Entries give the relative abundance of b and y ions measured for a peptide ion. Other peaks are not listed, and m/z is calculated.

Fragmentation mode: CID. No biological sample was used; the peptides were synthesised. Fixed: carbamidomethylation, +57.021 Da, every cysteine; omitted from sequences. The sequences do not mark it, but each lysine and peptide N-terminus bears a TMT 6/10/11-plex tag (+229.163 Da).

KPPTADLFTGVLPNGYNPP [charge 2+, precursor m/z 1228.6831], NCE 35
- 547.251 (0.060) y5+
- 587.428 (0.210) b1+
- 715.426 (0.050) b9++
- 743.937 (0.050) b10++
- 758.347 (0.270) y7+
- 793.471 (0.130) b11++
- 850.013 (0.360) b12++
- 871.431 (0.150) y8+
- 882.581 (0.030) b4+
- 898.540 (0.030) b13++
- 953.618 (0.050) b5+
- 955.561 (0.040) b14++
- 984.072 (0.130) b15++
- 1027.521 (0.030) y10+
- 1065.604 (0.270) b16++
- 1068.645 (0.320) b6+
- 1122.625 (1.000) b17++
- 1128.568 (0.360) y11+
- 1171.151 (0.340) b18++
- 1181.729 (0.160) b7+
- 1328.798 (0.150) b8+
- 1388.721 (0.030) y13+
- 1429.846 (0.090) b9+
- 1486.867 (0.020) b10+
- 1585.935 (0.310) b11+
- 1699.019 (0.840) b12+
- 1869.938 (0.120) y18+
- 1910.115 (0.020) b14+

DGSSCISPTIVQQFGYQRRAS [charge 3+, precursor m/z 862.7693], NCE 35
- 333.188 (0.030) y3+
- 345.197 (0.140) b1+
- 390.709 (0.010) y6++
- 402.219 (0.040) b2+
- 419.220 (0.010) y7++
- 489.289 (0.080) y4+
- 492.754 (0.020) y8++
- 556.783 (0.030) y9++
- 576.283 (0.060) b4+
- 617.348 (0.020) y5+
- 620.813 (0.030) y10++
- 670.347 (0.040) y11++
- 726.889 (0.030) y12++
- 736.313 (0.260) b5+
- 777.413 (0.030) y13++
- 780.411 (0.030) y6+
- 825.939 (0.180) y14++
- 837.433 (0.050) y7+
- 849.397 (0.170) b6+
- 869.455 (0.040) y15++
- 925.997 (0.060) y16++
- 936.429 (0.450) b7+
- 984.501 (0.040) y8+
- 1006.013 (0.120) y17++
- 1033.482 (0.030) b8+
- 1049.529 (0.200) y18++
- 1093.045 (0.070) y19++
- 1112.560 (0.120) y9+
- 1121.555 (1.000) y20++
- 1127.560 (0.100) b18++
- 1134.530 (0.120) b9+
- 1205.610 (0.090) b19++
- 1240.618 (0.020) y10+
- 1241.129 (0.010) b20++
- 1247.614 (0.090) b10+
- 1339.687 (0.010) y11+
- 1346.682 (0.080) b11+
- 1474.741 (0.030) b12+

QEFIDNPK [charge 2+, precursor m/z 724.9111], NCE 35
- 358.229 (0.090) b1+
- 376.276 (0.300) y1+
- 473.328 (0.320) y2+
- 487.271 (0.190) b2+
- 587.371 (0.620) y3+
- 634.340 (0.160) b3+
- 702.398 (0.160) y4+
- 747.424 (0.110) b4+
- 815.482 (0.080) y5+
- 862.451 (1.000) b5+
- 962.551 (0.140) y6+
- 976.494 (0.230) b6+
- 1073.547 (0.030) b7+
- 1091.593 (0.110) y7+

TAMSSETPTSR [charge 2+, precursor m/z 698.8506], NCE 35
- 262.151 (0.110) y2+
- 331.218 (0.220) b1+
- 345.674 (0.020) y6++
- 363.199 (0.010) y3+
- 402.255 (0.290) b2+
- 460.251 (0.190) y4+
- 533.295 (0.290) b3+
- 561.299 (0.990) y5+
- 620.328 (0.200) b4+
- 707.360 (0.130) b5+
- 777.374 (0.150) y7+
- 836.402 (1.000) b6+
- 864.406 (0.380) y8+
- 937.450 (0.690) b7+
- 995.446 (0.280) y9+
- 1066.483 (0.390) y10+
- 1135.550 (0.060) b9+
- 1222.582 (0.120) b10+

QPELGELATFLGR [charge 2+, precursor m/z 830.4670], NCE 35
- 345.224 (0.010) y3+
- 358.229 (0.390) b1+
- 492.293 (0.020) y4+
- 584.324 (0.140) b3+
- 593.341 (0.030) y5+
- 651.856 (0.030) y12++
- 664.378 (0.040) y6+
- 697.408 (0.080) b4+
- 754.430 (0.030) b5+
- 777.462 (0.130) y7+
- 883.472 (0.150) b6+
- 906.504 (0.020) y8+
- 963.526 (0.130) y9+
- 996.556 (0.050) b7+
- 1067.593 (0.050) b8+
- 1076.610 (0.170) y10+
- 1168.641 (0.030) b9+
- 1205.652 (0.020) y11+
- 1302.705 (1.000) y12+
- 1315.710 (0.020) b10+
- 1428.794 (0.020) b11+
- 1485.815 (0.040) b12+

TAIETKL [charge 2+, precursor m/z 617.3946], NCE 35
- 331.218 (0.340) b1+
- 360.229 (0.150) y4++
- 402.255 (0.460) b2+
- 416.771 (0.030) y5++
- 452.289 (0.020) y6++
- 489.360 (0.200) y2+
- 515.339 (0.530) b3+
- 551.847 (1.000) b6++
- 590.407 (0.750) y3+
- 644.382 (0.520) b4+
- 719.450 (0.630) y4+
- 745.429 (0.190) b5+
- 832.534 (0.530) y5+
- 903.571 (0.620) y6+

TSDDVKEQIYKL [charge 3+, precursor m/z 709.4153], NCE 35
- 331.218 (0.045) b1+
- 418.250 (0.030) b2+
- 489.360 (0.167) y2+
- 533.277 (0.394) b3+
- 552.819 (0.167) b6++
- 617.340 (0.273) b7++
- 648.304 (0.788) b4+
- 652.423 (0.833) y3+
- 681.369 (0.591) b8++
- 690.437 (0.409) y7++
- 737.911 (0.167) b9++
- 739.971 (1.000) y8++
- 747.372 (0.061) b5+
- 765.507 (0.151) y4+
- 797.484 (0.742) y9++
- 819.443 (0.182) b10++
- 854.998 (0.091) y10++
- 893.566 (0.227) y5+
- 898.514 (0.258) y11++
- 1022.608 (0.106) y6+
- 1361.731 (0.015) b8+

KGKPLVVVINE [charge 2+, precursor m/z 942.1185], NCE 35
- 587.428 (0.040) b1+
- 606.426 (0.130) b5++
- 655.960 (0.350) b6++
- 705.494 (0.520) b7++
- 755.028 (1.000) b8++
- 811.570 (0.520) b9++
- 868.592 (0.650) b10++
- 882.529 (0.020) y8+
- 1001.707 (0.080) b3+
- 1211.844 (0.010) b5+
- 1296.809 (0.020) y10+
- 1310.913 (0.030) b6+
- 1409.981 (0.030) b7+
- 1509.050 (0.010) b8+